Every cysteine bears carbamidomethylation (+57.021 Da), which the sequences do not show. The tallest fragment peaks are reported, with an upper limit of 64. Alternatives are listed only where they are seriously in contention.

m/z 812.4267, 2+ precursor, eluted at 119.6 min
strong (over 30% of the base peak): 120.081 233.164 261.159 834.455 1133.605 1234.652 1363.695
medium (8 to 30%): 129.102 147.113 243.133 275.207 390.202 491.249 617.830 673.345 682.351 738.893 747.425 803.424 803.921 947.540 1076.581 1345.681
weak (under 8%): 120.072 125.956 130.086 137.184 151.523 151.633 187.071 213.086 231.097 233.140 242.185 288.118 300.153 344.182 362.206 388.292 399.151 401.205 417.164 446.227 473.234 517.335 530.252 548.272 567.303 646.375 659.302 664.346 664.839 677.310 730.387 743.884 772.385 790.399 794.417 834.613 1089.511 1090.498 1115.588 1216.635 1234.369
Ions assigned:
| m/z | ion |
|---|---|
| 120.081 | Imm-F |
| 129.102 | y1-H2O |
| 130.086 | y1-NH3 |
| 147.113 | y1 |
| 187.071 | int(GE) |
| 213.086 | int(ET-H2O) |
| 231.097 | int(ET) |
| 233.164 | a2 |
| 242.185 | int(LK) |
| 243.133 | int(LE) |
| 261.159 | b2 |
| 275.207 | y2 |
| 288.118 | int(ETG) |
| 300.153 | int(GEL) |
| 344.182 | int(LET) |
| 362.206 | a3 |
| 388.292 | y3 |
| 390.202 | b3 |
| 401.205 | int(LETG) |
| 417.164 | int(ETGE) |
| 473.234 | b4-H2O |
| 491.249 | b4 |
| 517.335 | y4 |
| 548.272 | b5 |
| 567.303 | y10^2 |
| 617.830 | y11^2 |
| 646.375 | y5 |
| 659.302 | b6-H2O |
| 673.345 | y12-H2O^2 |
| 677.310 | b6 |
| 682.351 | y12^2 |
| 738.893 | y13^2 |
| 747.425 | y6 |
| 772.385 | b7-H2O |
| 790.399 | b7 |
| 803.424 | precursor-H2O^2 |
| 803.921 | precursor-NH3^2 |
| 834.455 | y7 |
| 947.540 | y8 |
| 1076.581 | y9 |
| 1089.511 | b10-H2O |
| 1115.588 | y10-H2O |
| 1133.605 | y10 |
| 1216.635 | y11-H2O |
| 1234.652 | y11 |
| 1345.681 | y12-H2O |
| 1363.695 | y12 |
Candidate: FLETGELSTEELKK
Probability: 99%
Runners-up: none
Mods: none
Chemical formula: C72H118N16O26
Monoisotopic mass: 1622.8403 Da
Backbone bonds with an ion: 13 of 13
Neutral mass: 1622.839 Da
Order not fixed by the main ion series: none

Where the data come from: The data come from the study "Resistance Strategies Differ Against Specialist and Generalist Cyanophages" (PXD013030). Cleavage enzyme: trypsin. Instrument and fragmentation method: Q Exactive, HCD.